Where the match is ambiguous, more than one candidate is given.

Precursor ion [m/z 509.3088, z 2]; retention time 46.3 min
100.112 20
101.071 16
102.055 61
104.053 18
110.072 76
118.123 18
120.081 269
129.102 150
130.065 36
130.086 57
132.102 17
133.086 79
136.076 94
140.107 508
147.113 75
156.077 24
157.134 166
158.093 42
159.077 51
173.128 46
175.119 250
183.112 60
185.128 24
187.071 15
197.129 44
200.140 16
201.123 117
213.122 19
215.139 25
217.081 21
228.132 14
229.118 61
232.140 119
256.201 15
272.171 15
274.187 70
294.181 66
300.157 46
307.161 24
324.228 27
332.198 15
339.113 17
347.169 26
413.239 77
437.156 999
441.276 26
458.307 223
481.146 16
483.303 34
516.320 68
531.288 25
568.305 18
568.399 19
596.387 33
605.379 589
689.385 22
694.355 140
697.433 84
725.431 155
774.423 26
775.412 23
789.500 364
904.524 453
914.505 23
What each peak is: imm(F) at 120.081, y1-NH3 at 158.093, y1 at 175.119, a2 at 201.123, b2 at 229.118, y2 at 274.187, int DK(prop) at 300.157, int K(prop)F at 332.198, b3 at 413.239, y3-NH3 at 441.276, y3 at 458.307, int K(prop)FK(prop) at 516.320, y4 at 605.379, y5 at 789.500, y6 at 904.524
Sequences that fit:
- LDK(prop)FK(prop)VR [good, 90%]
Formula: C48H80N12O12
Bonds covered: 6 of 6
From protein: Actin-related protein 2 (ARP2, P32381)
Residues: 336-342
Precursor neutral mass: 1016.603 Da
Order taken from the database: none

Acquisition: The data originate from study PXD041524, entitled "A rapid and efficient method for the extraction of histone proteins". Biological source: Saccharomyces cerevisiae. enzyme=trypsin. Mass spectrometer used: Q Exactive HF.